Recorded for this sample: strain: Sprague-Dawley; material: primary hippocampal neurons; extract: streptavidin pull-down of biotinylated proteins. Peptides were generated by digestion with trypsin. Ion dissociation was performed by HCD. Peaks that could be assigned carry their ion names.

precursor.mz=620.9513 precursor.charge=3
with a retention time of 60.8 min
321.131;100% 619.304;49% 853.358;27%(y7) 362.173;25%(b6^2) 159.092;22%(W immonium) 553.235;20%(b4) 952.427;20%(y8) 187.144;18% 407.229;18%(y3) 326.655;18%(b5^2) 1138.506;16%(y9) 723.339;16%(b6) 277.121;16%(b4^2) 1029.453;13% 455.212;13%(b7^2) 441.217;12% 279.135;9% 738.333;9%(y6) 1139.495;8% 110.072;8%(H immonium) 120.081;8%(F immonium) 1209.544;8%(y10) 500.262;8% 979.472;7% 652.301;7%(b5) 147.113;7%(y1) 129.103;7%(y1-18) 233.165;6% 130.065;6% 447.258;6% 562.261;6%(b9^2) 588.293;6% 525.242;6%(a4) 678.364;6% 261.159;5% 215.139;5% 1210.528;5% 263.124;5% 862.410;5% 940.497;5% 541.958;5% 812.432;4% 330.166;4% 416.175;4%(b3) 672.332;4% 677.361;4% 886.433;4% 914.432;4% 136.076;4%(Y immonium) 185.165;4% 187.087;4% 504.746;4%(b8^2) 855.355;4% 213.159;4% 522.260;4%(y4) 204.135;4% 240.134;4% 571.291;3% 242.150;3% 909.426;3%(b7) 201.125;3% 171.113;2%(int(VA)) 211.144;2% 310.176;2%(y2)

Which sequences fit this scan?
HMFHVAWVDSEDPYK (very high, 99%)

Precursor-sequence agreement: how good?
That is an error of +1.1 ppm, since the calculated m/z is 620.9506.

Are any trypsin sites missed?
No.